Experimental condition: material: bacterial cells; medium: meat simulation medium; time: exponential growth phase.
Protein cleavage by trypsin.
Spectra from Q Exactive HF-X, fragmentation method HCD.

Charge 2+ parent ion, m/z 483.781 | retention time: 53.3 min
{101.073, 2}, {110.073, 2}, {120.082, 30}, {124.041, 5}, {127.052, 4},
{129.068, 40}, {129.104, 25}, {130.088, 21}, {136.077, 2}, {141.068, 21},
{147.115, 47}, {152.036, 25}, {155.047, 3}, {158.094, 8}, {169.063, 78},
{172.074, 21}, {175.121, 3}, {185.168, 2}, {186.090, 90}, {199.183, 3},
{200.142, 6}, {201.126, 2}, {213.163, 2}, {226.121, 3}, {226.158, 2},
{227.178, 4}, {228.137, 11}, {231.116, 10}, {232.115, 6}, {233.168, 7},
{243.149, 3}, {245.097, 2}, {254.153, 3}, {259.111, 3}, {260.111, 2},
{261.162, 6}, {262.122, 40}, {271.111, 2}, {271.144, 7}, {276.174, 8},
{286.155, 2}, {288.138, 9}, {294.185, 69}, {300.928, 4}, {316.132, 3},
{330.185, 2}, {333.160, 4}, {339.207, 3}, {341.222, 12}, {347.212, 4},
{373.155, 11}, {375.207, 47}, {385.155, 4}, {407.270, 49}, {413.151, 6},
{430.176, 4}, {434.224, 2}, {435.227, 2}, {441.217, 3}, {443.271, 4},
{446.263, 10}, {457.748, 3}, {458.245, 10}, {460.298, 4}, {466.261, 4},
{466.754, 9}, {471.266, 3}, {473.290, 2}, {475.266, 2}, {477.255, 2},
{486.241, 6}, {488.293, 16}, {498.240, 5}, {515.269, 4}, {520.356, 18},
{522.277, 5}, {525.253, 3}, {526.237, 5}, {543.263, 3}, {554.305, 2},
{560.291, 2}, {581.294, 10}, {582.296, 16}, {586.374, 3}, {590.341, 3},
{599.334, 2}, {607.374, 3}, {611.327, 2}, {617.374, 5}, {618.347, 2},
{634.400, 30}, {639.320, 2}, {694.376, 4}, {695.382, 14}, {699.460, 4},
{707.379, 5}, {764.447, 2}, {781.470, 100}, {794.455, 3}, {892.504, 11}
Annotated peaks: 147.115 y(1)+, 294.185 y(2)+, 407.270 y(3)+, 520.356 y(4)+, 634.400 y(5)+, 781.470 y(6)+, 186.090 b(2)+, 333.160 b(3)+, 560.291 b(5)+, 129.104 y(1)-H2O+, 130.088 y(1)-NH3+, 276.174 y(2)-H2O+, 617.374 y(5)-NH3+, 764.447 y(6)-NH3+, 892.504 y(7)-NH3+, 169.063 b(2)-NH3+, 316.132 b(3)-NH3+, 430.176 b(4)-NH3+, 543.263 b(5)-NH3+, 158.094 a(2)+, 475.266 precursor-NH3++, 199.183 internal IL-CO, 200.142 internal NI-CO, 227.178 internal IL, 228.137 internal NI, 233.168 internal LF-CO, 261.162 internal LF, 262.122 internal FN, 341.222 internal NIL, 375.207 internal FNI, 488.293 internal FNIL, 101.073 immonium Q, 120.082 immonium F
Leading candidate: GQFNILFK, almost certain, 99%
Molecular formula: C47H71N11O11
Monoisotopic mass: 965.5335 Da
Bonds covered: 6 of 7
Measured neutral mass: 965.547 Da
Residues the ladder does not order: G1-Q2